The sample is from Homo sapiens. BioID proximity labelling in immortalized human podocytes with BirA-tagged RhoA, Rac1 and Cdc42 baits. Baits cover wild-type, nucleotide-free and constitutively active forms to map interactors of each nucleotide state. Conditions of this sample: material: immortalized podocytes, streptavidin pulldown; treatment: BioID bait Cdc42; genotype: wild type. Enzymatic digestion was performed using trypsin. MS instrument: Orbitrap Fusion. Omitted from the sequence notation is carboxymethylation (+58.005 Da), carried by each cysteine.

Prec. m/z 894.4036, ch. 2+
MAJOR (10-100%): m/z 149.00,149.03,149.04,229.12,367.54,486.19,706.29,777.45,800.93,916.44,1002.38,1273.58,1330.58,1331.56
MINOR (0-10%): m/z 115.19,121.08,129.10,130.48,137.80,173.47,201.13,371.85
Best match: VESAAGGGAGDPLGGACAGGR [90%]
Modifications: only the fixed ones; Elemental formula: C70H114N24O29S; Mass error: +1.2 ppm; Intensity explained: 46%; Bond coverage: 5 of 20; Protein match: SH2 domain-containing adapter protein B (SHB, Q15464); Residues: 188-208; Observed mass: 1786.793 Da; Residues the ladder does not order: V1-E2, S3-A5, G7-D11, P12-L13, G14-R21
Fragment assignments: {"201.13": "a2", "229.12": "b2", "706.29": "y8", "916.44": "y10", "1273.58": "y15", "1330.58": "y16"}